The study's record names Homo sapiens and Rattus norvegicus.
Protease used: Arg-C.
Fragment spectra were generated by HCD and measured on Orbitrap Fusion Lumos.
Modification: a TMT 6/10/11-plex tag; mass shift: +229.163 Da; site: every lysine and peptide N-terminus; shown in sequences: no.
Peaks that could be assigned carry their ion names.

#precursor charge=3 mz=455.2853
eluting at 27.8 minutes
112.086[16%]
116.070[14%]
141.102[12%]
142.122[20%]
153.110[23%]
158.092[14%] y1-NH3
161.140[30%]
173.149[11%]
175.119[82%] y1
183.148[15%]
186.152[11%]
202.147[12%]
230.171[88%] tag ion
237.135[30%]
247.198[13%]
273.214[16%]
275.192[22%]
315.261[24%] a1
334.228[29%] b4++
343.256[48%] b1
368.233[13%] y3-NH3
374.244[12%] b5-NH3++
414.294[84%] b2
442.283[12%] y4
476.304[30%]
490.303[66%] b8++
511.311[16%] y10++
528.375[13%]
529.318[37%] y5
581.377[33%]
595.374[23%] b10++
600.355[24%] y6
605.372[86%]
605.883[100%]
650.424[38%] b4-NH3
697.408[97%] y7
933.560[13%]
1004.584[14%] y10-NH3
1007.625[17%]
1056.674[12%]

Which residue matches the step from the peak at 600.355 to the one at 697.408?
The gap equals 97.053 and corresponds to proline (P), which has a residue mass of 97.053.

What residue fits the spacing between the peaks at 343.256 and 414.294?
gap=71.038; residue=alanine (A); residue mass=71.037

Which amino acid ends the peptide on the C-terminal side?
That is arginine (R).

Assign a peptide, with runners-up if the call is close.
IAPRPASGPIR
Confidence: near certain, 99%

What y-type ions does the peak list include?
y1, y4, y5, y6, y7 and y10.

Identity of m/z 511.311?
The ion y10++ gives the peak at m/z 511.311; it corresponds to the last 10 residues (APRPASGPIR), charge 2+.

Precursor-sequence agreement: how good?
Theory gives m/z 455.2839; the error is then +3.1 ppm.